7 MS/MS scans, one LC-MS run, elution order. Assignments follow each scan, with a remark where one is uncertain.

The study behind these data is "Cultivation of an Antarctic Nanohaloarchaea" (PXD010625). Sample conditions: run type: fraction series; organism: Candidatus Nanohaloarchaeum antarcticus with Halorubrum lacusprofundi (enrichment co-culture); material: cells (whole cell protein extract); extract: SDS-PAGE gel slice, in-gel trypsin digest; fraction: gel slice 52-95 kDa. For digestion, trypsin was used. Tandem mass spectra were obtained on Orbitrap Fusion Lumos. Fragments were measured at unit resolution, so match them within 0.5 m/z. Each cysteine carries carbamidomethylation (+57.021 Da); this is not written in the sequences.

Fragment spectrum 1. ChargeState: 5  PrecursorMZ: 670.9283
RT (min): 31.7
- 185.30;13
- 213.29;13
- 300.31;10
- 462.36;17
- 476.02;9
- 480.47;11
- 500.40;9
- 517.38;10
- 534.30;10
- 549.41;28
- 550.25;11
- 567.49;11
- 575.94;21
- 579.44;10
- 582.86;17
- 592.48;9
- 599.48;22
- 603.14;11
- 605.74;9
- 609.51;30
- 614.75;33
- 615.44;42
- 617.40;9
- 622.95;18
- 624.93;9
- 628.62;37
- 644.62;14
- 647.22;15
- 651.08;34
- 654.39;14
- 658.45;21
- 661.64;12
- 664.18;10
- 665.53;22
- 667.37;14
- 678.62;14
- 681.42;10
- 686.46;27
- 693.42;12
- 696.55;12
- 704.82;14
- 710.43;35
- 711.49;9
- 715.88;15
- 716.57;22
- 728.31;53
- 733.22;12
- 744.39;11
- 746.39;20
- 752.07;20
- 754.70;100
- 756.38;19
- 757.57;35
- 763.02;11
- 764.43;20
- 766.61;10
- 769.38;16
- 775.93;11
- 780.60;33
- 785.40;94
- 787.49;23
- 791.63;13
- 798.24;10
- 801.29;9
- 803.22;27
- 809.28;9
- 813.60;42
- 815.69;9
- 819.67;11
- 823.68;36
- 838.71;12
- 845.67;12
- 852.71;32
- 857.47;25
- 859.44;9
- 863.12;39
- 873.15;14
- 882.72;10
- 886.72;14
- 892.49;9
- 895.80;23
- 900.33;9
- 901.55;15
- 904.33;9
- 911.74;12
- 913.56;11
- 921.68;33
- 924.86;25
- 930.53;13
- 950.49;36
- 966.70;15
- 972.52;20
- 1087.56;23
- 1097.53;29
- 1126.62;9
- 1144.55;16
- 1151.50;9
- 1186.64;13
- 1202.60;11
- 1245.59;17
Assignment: VLLDHADELERTDPVSKDAFFYTSHESAR with an M+2 precursor
Certainty: near certain
Fragment assignments: 754.70 b13++ | 823.68 y14++ | 950.49 y8 | 921.68 y16++ | 614.75 y16+++ | 852.71 b15++ | 1097.53 y9 | 549.41 y9++ or y14+++ | 803.22 b14++ | 686.46 y6 | 787.49 y7 | 599.48 y5 | 746.39 b7-H2O | 764.43 b7 | 462.36 y4 | 769.38 y7-H2O | 873.15 y15++ | 185.30 a2 | 213.29 b2 | 1126.62 b20++

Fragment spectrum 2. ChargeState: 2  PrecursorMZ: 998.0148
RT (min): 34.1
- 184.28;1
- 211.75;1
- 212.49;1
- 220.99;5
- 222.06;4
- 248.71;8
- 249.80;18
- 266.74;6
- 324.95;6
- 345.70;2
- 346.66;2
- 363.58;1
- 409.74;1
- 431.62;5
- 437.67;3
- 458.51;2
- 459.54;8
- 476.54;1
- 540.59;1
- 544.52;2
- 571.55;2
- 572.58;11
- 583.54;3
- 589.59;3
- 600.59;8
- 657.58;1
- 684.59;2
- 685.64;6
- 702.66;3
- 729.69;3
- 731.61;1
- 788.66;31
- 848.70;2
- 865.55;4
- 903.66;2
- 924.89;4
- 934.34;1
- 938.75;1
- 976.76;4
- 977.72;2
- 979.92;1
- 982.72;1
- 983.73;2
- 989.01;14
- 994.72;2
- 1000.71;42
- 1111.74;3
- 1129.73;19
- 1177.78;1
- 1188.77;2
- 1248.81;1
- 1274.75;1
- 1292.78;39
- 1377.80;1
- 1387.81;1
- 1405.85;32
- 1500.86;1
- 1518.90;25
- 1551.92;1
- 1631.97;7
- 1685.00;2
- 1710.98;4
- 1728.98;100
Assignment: QHPILLYEPDGMPGTLGR with an M+1 precursor
Certainty: near certain
Fragment assignments: 1728.98 y16 | 1000.71 y10 | 1292.78 y12 | 1405.85 y13 | 788.66 y8 | 1518.90 y14 | 1129.73 y11 | 572.58 b5-NH3 | 600.59 y6 | 459.54 b4-NH3 | 685.64 b6-NH3 | 924.89 y17-H2O++ | 1710.98 y16-H2O | 976.76 b8-H2O | 1111.74 y11-H2O | 702.66 b6 | 589.59 b5 | 583.54 y6-NH3 | 848.70 b7-NH3 | 994.72 b8 | 684.59 b6-H2O | 1188.77 b10-H2O | 1274.75 y12-H2O

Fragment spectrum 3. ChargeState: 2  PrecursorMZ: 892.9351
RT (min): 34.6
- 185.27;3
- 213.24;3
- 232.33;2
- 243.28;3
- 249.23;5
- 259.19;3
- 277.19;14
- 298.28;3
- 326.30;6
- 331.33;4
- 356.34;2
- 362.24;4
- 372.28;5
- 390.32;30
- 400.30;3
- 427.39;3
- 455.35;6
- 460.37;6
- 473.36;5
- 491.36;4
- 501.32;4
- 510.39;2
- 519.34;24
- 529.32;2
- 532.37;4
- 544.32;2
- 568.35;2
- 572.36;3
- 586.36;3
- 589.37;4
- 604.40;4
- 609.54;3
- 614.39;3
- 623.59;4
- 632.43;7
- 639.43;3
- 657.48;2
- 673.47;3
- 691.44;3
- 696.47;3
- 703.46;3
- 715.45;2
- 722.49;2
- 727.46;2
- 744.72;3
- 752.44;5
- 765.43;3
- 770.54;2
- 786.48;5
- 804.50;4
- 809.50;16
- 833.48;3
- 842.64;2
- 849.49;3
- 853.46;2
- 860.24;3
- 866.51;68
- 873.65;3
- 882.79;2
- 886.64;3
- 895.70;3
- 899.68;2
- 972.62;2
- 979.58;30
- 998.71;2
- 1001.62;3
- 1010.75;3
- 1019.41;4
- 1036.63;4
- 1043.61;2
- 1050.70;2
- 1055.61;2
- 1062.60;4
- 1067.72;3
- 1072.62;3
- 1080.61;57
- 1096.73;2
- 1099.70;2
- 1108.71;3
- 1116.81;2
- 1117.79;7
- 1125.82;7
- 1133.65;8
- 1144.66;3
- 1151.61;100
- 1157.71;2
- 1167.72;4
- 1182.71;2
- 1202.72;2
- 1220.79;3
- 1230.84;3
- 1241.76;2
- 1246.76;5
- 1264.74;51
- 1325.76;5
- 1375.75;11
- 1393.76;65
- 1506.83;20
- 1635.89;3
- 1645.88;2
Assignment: M(ox)EIEIATLGGYEEVGR with an M+2 precursor
Certainty: likely
Lower-ranked matches: M(ox)EIEIATIGGYEEVGR with an M+2 precursor - long shot
Fragment assignments, taking the likeliest candidate: 1151.61 y11 | 866.51 y8 | 1393.76 y13 | 1080.61 y10 | 1264.74 y12 | 979.58 y9 | 390.32 b3 | 519.34 b4 | 1506.83 y14 | 809.50 y7 | 277.19 b2 | 1375.75 y13-H2O | 1133.65 y11-H2O | 632.43 b5 | 460.37 y4 | 1246.76 y12-H2O | 372.28 b3-H2O | 786.48 b7-H2O | 752.44 y6 | 249.23 a2 | 589.37 y5 | 501.32 b4-H2O | 331.33 y3 | 604.40 a5 | 1062.60 y10-H2O | 804.50 b7 | 491.36 a4 | 362.24 a3 | 703.46 b6 | 1635.89 y15 | 849.49 y8-NH3 | 259.19 b2-H2O | 614.39 b5-H2O | 572.36 y5-NH3 | 232.33 y2

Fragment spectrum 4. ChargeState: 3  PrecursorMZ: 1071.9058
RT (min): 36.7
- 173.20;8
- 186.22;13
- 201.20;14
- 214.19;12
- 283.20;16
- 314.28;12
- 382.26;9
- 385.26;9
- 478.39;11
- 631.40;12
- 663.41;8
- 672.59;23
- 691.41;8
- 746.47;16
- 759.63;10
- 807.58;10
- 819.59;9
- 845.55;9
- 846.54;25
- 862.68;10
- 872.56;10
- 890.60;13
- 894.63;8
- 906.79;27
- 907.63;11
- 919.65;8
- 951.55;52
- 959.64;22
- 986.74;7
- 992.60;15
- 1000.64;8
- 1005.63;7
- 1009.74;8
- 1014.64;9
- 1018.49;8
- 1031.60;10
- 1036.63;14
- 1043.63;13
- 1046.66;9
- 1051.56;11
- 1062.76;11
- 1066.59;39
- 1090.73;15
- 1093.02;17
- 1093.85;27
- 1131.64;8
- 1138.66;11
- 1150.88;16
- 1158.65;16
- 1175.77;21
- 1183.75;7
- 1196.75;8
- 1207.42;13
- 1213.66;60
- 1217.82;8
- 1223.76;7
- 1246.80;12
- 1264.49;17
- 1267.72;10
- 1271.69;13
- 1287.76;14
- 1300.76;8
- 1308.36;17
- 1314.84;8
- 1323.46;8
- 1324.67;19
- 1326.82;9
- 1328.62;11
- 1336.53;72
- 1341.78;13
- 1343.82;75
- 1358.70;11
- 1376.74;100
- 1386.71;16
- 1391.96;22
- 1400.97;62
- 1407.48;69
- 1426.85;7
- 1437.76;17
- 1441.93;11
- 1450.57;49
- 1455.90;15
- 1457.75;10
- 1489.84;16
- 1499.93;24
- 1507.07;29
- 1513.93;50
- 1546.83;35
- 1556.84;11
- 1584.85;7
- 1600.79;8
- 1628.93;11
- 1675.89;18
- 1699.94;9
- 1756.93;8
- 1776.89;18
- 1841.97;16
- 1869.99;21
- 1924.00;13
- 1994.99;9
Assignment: TVIVEGSNLDGTRIEN(deam)GIPATDISTSVIAIR with an M+1 precursor
Certainty: very likely
Fragment assignments: 1343.82 y13 | 1336.53 y26++ | 1400.97 y27++ | 1513.93 y15 | 1450.57 y28++ | 1507.07 y29++ | 846.54 y8 | 959.64 y9 | 1391.96 y27-H2O++ | 1869.99 b18 | 1175.77 y11 | 1324.67 b13-H2O | 1264.49 y24++ | 1437.76 b14-H2O | 1093.02 y21++ | 1150.88 y22++ | 1158.65 y11-NH3 or a12 | 1455.90 b14 | 201.20 b2 | 1207.42 y23++ | 1246.80 y12 | 314.28 b3 | 1628.93 y16 | 759.63 y7 | 1699.94 b16 | 1326.82 y13-NH3 | 1756.93 b17 | 173.20 a2 | 1584.85 b15

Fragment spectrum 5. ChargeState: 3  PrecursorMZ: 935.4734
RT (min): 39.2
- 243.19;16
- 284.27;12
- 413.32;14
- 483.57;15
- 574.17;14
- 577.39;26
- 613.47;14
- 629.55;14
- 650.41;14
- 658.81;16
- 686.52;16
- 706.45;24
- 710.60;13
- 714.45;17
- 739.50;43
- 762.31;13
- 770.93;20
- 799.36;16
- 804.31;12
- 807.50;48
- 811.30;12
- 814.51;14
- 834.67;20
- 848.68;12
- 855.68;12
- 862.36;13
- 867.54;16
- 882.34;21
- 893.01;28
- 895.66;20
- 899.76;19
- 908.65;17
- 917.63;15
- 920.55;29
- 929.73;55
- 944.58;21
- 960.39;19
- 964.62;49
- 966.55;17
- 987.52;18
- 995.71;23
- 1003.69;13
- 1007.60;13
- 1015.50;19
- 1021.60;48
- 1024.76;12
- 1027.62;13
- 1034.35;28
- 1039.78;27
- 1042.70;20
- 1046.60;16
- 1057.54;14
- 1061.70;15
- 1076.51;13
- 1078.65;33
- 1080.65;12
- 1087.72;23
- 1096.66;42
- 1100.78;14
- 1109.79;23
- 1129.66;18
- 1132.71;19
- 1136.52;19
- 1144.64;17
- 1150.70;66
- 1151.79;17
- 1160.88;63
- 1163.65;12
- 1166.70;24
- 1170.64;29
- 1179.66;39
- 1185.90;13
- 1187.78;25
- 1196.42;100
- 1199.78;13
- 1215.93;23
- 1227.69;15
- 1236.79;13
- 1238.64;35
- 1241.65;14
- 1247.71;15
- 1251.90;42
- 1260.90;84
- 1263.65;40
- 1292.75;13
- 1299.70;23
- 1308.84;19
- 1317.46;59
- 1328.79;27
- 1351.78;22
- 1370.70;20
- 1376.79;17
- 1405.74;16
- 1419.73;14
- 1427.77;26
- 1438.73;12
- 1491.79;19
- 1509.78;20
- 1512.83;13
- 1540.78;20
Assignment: AVLEAENSAEREQLLETLTEGMEIK with an M+1 precursor
Certainty: near certain
Fragment assignments: 1196.42 y21++ | 1260.90 y22++ | 1150.70 y10 | 1160.88 y20++ | 1317.46 y23++ | 1021.60 y9 | 807.50 y7 | 1263.65 y11 | 920.55 y8 | 1170.64 b11 | 577.39 y5 | 1427.77 b13 | 706.45 y6 | 1299.70 b12 | 995.71 y17++ | 1540.78 b14 | 770.93 b14++ | 895.66 y15++ | 960.39 y16++ | 1151.79 y10 13C | 714.45 b13++ | 1376.79 y12 | 650.41 b12++ | 613.47 b6 | 413.32 b4 | 814.51 b8 | 284.27 b3

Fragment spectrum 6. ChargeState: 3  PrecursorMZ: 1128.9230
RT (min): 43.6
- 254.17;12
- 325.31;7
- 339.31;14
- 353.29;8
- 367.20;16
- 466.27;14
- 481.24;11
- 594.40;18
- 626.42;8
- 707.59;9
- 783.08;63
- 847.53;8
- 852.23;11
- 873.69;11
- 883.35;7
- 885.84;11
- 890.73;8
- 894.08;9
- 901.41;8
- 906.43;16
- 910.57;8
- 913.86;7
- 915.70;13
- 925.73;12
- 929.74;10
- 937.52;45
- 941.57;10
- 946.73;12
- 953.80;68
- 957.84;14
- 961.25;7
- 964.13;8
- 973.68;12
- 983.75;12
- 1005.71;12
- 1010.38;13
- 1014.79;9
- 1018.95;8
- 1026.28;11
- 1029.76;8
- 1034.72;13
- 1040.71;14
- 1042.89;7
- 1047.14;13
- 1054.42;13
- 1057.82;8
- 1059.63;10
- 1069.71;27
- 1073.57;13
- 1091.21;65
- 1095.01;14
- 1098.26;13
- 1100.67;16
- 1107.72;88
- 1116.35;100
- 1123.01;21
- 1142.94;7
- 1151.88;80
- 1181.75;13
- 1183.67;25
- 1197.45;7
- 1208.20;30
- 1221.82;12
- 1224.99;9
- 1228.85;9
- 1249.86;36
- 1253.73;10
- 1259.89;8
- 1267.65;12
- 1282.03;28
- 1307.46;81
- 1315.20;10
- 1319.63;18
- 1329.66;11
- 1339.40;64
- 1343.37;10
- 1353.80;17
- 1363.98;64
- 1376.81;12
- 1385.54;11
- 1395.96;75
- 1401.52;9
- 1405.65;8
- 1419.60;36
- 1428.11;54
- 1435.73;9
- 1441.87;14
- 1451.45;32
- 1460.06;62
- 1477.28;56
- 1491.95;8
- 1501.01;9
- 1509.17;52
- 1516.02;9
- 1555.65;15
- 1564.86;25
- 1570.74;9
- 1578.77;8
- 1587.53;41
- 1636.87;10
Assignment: LPGVVQLDM(ox)LAPLDLLDERGLGDATREQYGL with an M+1 precursor
Certainty: near certain
Fragment assignments: 1116.35 y20++ | 1151.88 y21++ | 1395.96 y25++ | 953.80 y17++ | 1091.21 y30+++ | 1339.40 y24++ | 1363.98 b13 | 783.08 y14++ | 1460.06 y26++ | 1509.17 y27++ | 937.52 y8 | 1587.53 y29++ | 1208.20 y22++ | 1282.03 y23++ | 1564.86 y14 | 1123.01 precursor-H2O+++ | 594.40 b6 | 367.20 b4 | 339.31 a4 | 466.27 b5 | 973.68 y26+++ | 941.57 a9 | 707.59 b7 | 1435.73 y13 | 910.57 b17++ | 901.41 b17-H2O++ | 1259.89 b24++

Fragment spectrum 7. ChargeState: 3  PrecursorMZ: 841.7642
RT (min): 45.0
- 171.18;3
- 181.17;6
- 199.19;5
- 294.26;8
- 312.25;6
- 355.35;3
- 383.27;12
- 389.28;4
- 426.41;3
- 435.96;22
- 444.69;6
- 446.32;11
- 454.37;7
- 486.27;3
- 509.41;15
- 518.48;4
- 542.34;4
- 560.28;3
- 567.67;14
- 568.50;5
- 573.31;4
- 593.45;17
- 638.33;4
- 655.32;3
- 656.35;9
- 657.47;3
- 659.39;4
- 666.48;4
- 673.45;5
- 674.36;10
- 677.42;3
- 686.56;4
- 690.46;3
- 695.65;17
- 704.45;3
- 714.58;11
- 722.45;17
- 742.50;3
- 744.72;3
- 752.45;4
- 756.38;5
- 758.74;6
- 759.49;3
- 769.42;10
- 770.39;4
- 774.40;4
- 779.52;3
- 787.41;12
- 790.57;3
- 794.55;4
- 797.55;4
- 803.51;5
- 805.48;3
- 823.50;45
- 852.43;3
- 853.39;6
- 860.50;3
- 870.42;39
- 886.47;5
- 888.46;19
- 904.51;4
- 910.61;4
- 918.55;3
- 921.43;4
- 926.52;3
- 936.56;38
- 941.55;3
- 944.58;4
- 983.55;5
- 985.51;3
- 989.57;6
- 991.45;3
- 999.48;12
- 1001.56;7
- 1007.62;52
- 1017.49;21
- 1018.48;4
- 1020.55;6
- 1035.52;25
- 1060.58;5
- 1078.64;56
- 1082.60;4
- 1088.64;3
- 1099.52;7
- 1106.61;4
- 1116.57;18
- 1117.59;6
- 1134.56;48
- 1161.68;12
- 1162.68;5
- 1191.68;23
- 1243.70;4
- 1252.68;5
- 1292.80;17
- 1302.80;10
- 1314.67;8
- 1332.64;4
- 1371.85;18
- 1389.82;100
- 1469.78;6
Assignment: unassigned